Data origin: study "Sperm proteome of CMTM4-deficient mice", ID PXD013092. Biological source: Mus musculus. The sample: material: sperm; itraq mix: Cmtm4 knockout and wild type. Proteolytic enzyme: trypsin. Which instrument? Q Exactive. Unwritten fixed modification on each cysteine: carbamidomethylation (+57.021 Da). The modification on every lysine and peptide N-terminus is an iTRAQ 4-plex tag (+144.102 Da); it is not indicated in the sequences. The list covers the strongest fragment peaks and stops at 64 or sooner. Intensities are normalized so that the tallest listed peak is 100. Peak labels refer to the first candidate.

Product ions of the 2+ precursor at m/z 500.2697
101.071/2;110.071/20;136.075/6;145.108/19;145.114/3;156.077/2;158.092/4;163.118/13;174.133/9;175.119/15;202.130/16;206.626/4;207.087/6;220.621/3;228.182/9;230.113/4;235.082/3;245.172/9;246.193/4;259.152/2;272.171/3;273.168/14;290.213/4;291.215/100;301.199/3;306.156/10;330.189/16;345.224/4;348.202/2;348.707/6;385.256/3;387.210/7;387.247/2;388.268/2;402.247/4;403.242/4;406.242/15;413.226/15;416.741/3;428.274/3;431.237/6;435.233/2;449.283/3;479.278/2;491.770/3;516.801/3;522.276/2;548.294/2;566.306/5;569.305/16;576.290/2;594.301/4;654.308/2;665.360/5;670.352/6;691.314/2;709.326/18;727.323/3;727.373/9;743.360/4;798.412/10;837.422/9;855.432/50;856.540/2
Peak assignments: 291.215 (y1) | 406.242 (y2) | 569.305 (y3) | 670.352 (y4) | 727.373 (y5) | 798.412 (y6) | 202.130 (b1) | 273.168 (b2) | 330.189 (b3) | 431.237 (b4) | 594.301 (b5) | 709.326 (b6) | 413.226 (b4-H2O) | 576.290 (b5-H2O) | 691.314 (b6-H2O) | 174.133 (a1) | 245.172 (a2) | 403.242 (a4) | 566.306 (a5) | 230.113 (internal AGT) | 136.075 (immonium Y) | 145.108 (tag ion)
Proposed peptide: GAGTYDK
How sure: 99%
Other candidates: none
Modifications: only the fixed ones; Monoisotopic mass: 998.5276 Da; Explained intensity: 56%; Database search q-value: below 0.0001; From protein: Tubulin polymerization-promoting protein family member 2 (Tppp2, Q0P5Y3); Precursor neutral mass: 998.525 Da; Residues whose order the peaks leave open: none